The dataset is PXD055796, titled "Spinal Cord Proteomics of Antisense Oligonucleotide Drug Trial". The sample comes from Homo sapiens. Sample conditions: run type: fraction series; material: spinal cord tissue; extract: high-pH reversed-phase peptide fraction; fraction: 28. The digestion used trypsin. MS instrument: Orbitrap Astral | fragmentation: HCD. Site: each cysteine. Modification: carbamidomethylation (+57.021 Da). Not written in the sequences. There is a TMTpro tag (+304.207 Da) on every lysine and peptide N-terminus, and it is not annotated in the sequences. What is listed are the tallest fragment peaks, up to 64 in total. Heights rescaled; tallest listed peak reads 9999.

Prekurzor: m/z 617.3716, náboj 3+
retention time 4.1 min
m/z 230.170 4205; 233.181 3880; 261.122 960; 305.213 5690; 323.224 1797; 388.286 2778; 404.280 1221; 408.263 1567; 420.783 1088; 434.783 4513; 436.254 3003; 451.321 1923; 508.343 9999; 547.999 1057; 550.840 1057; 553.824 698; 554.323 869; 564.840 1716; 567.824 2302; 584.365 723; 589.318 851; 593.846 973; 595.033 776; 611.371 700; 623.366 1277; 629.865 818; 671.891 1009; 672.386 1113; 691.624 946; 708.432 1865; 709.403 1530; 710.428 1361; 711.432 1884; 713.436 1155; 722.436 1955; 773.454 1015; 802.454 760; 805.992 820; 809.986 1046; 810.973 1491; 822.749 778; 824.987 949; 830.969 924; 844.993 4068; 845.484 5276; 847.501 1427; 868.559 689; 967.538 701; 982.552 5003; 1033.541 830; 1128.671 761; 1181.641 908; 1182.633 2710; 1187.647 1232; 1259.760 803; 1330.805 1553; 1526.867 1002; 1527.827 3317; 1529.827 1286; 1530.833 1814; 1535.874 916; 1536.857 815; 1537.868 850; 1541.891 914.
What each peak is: 451.321 y_1 +K | 508.343 y_2 +G | 623.366 y_3 +D | 722.436 y_4 +V | 982.552 y_6 +PY | 436.254 b_1 +M | 868.559 b_2 +K | 434.783 b_2^2+ | 1128.671 b_4 +PY | 564.840 b_4^2+ | 671.891 b_6^2+ +VD | 408.263 a_1 | 611.371 prec-H2O^3+ | 305.213 whole tag
Best candidate: MKPYVDGK
ID confidence: 0.99
Calculated monoisotopic mass: 1849.0953 Da
Explained intensity: 35%
Bonds covered: 6 of 7
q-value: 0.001
Protein's organism: Homo sapiens
Precursor neutral mass: 1849.093 Da
Termini: one end was not made by the enzyme